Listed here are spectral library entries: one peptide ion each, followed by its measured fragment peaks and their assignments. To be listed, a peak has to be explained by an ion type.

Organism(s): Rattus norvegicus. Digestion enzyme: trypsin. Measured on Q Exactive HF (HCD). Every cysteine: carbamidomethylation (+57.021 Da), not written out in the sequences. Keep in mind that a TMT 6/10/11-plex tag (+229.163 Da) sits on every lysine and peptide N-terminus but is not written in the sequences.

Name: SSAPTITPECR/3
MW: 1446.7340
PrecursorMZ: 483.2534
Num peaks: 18
112.088 13 R-NH3 immonium
158.093 22 y1-NH3
175.119 100 y1
230.171 30 cleaved tag
281.126 36 y4++
335.150 32 y2
404.234 16 b2
447.272 15 a3
464.195 17 y3
475.272 97 b3
544.218 7 y4-NH3
561.246 99 y4
655.363 42 b5-H2O
662.294 47 y5
673.372 63 b5
758.460 6 a6
775.379 12 y6
786.459 12 b6
Posterior probability: 0.99

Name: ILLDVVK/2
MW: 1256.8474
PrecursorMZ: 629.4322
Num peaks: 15
230.171 100 cleaved tag
315.260 30 a1
343.255 60 b1
376.276 72 y1
428.345 5 a2
456.339 35 b2
475.346 30 y2
569.422 19 b3
574.414 53 y3
684.453 50 b4
689.441 31 y4
783.520 17 b5
802.526 27 y5
882.587 12 b6
915.607 45 y6
Posterior probability: 0.99

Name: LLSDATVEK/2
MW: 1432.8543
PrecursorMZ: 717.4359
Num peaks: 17
230.171 100 cleaved tag
315.260 22 a1
343.255 53 b1
376.276 45 y1
456.339 15 b2
505.321 12 y2
604.382 6 y3
658.398 20 b4
705.435 7 y4
708.433 13 precursor-H2O++
708.918 7 precursor-NH3++
776.472 19 y5
830.482 6 b6
891.498 6 y6
978.536 13 y7
1058.587 6 b8
1091.617 11 y8
Posterior probability: 0.99

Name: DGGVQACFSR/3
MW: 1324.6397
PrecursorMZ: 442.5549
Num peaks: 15
101.072 31 Q immonium
112.087 9 R-NH3 immonium
120.081 44 F immonium
133.043 15 C(cam) immonium
158.093 12 y1-NH3
175.119 57 y1
230.171 100 cleaved tag
262.152 9 y2
345.198 12 b1
409.215 15 y3
459.240 61 b3
558.309 28 b4
569.250 23 y4
640.289 26 y5
751.323 11 y6-NH3
Posterior probability: 0.99

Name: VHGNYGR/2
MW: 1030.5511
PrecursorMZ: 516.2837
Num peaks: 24
110.072 68 H immonium
112.088 22 R-NH3 immonium
136.076 17 Y immonium
157.109 10 y1-H2O
158.093 22 y1-NH3
175.119 100 y1
215.115 14 y2-NH3
230.171 100 cleaved tag
301.244 45 a1
319.186 31 b4++
329.239 55 b1
352.168 13 y6++
378.179 8 y3-NH3
395.208 7 y3
429.230 9 b6++
466.297 13 b2
507.276 12 precursor-H2O++
523.323 13 b3
566.267 30 y5
637.359 26 b4
686.305 8 y6-NH3
703.329 81 y6
800.423 8 b5
857.447 29 b6
Posterior probability: 0.99